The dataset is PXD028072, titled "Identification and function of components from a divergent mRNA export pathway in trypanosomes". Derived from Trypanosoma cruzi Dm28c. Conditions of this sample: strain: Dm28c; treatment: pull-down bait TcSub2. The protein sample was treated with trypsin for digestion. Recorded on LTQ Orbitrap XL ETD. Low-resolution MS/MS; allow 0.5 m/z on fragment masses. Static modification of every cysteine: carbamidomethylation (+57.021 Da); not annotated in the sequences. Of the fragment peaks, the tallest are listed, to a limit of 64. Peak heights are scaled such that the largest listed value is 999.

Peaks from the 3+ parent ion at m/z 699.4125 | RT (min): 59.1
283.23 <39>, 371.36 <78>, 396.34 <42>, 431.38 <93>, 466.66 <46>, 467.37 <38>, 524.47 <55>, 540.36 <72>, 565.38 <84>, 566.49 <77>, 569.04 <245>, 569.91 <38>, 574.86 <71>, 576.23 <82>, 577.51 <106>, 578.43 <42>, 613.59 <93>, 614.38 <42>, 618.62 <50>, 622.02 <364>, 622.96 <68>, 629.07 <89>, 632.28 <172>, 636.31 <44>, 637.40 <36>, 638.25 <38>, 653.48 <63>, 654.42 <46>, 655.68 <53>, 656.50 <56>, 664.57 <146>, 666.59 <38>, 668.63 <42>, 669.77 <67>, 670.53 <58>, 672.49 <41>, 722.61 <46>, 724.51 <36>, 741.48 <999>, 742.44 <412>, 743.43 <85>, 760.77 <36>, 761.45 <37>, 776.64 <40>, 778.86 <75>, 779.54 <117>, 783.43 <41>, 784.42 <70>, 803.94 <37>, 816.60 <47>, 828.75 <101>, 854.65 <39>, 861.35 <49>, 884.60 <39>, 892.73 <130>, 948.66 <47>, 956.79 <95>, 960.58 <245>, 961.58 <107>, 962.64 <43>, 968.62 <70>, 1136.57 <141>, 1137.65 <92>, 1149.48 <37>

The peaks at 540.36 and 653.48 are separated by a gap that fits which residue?
Delta = 113.12; match: leucine or isoleucine (L/I) (residue mass 113.08).

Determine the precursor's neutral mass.
Applying (m/z − 1.00728) × 3 yields 2095.216 Da.

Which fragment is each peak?
- 431.38: b8++
- 540.36: b5
- 569.04: y11++
- 618.62: y12++
- 622.02: b12++
- 653.48: b6
- 722.61: y14++
- 741.48: y7
- 742.44: y7 isotope
- 776.64: b15++
- 828.75: y16++
- 854.65: y8
- 892.73: y17++
- 956.79: y18++
- 960.58: b9
- 961.58: b9 isotope
- 968.62: y9
- 1136.57: y11
- 1137.65: y11 isotope

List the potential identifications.
ALQQVIAHVPANIPVVLDAK, probability 0.99

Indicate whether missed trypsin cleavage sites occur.
Zero.